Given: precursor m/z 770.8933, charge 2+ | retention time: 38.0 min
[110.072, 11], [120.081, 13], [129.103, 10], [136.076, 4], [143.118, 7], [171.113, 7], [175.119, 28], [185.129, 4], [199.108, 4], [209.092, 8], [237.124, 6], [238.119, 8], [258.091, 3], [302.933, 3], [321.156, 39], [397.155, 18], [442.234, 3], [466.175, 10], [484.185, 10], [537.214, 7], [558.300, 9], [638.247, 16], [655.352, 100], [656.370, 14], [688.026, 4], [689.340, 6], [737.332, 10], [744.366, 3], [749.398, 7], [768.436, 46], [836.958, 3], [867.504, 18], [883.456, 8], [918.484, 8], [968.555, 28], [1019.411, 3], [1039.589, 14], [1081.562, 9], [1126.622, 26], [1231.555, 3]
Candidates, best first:
1) EPGMSATVLPPAGGTR (confident, 99%)
PTMs: none | Calculated monoisotopic mass: 1539.7715 Da | Precursor error: +0.3 ppm | Matched intensity: 57% | Bonds covered: 8 of 15 | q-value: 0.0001 | Protein: adenylyl-sulfate kinase (cysC, Q0RNY1) | Measured neutral mass: 1539.772 Da | Order not shown by the fragments: E1-M4, P11-T15
Peaks accounted for:
[110.072, 11] <unknown>, [120.081, 13] <unknown>, [129.103, 10] <unknown>, [136.076, 4] <unknown>, [143.118, 7] <unknown>, [171.113, 7] <unknown>, [175.119, 28] <y1>, [185.129, 4] <unknown>, [199.108, 4] <a2>, [209.092, 8] <b2-H2O>, [237.124, 6] <unknown>, [238.119, 8] <unknown>, [258.091, 3] <unknown>, [302.933, 3] <unknown>, [321.156, 39] <unknown>, [397.155, 18] <b4-H2O>, [442.234, 3] <unknown>, [466.175, 10] <unknown>, [484.185, 10] <b5-H2O>, [537.214, 7] <unknown>, [558.300, 9] <y6>, [638.247, 16] <unknown>, [655.352, 100] <y7>, [656.370, 14] <unknown>, [688.026, 4] <unknown>, [689.340, 6] <unknown>, [737.332, 10] <unknown>, [744.366, 3] <unknown>, [749.398, 7] <unknown>, [768.436, 46] <y8>, [836.958, 3] <unknown>, [867.504, 18] <y9>, [883.456, 8] <unknown>, [918.484, 8] <unknown>, [968.555, 28] <y10>, [1019.411, 3] <unknown>, [1039.589, 14] <y11>, [1081.562, 9] <unknown>, [1126.622, 26] <y12>, [1231.555, 3] <unknown>

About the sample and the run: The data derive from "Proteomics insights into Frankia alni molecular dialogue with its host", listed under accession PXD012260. The sample derives from Frankia alni ACN14a. The sample was digested using trypsin. Analysis was carried out on Q Exactive.